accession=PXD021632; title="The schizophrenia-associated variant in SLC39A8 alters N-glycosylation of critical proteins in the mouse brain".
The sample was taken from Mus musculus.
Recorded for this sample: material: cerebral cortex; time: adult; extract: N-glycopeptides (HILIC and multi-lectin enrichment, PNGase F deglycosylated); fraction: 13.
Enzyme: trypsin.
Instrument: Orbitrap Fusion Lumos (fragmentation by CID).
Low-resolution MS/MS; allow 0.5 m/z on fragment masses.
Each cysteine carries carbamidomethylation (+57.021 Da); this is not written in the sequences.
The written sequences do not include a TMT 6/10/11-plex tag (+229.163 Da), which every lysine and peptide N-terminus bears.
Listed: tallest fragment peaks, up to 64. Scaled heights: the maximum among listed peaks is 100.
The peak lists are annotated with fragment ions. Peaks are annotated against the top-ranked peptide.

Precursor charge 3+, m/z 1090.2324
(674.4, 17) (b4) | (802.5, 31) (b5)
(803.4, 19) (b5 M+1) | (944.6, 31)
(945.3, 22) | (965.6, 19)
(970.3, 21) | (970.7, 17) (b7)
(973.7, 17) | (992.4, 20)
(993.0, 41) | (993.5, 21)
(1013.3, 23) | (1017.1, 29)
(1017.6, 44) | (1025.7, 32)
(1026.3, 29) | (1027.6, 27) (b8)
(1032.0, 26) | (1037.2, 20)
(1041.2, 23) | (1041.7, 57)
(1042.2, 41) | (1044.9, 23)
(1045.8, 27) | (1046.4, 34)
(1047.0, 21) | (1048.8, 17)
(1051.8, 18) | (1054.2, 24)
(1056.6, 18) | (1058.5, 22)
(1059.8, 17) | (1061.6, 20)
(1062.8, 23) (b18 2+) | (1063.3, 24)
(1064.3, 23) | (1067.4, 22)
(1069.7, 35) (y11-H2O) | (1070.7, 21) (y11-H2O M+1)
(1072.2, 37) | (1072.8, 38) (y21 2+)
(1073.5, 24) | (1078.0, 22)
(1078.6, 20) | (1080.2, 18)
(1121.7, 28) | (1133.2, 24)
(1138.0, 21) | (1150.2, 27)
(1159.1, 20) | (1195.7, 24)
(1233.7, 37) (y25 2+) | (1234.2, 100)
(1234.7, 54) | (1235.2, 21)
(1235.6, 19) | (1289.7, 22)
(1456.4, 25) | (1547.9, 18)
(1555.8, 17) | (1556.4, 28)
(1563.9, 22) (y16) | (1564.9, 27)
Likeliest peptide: QTSQQPAGPPAQQRPPPQGGPPQPGPGPQR selected as M+1 [15%] / QTSQQPAGPPAQQRPPPQ[Deamidated]GGPPQPGPGPQR [10%] / QTSQQPAGPPAQ[Deamidated]QRPPPQGGPPQPGPGPQR [10%] / QTSQQPAGPPAQQ[Deamidated]RPPPQGGPPQPGPGPQR [10%]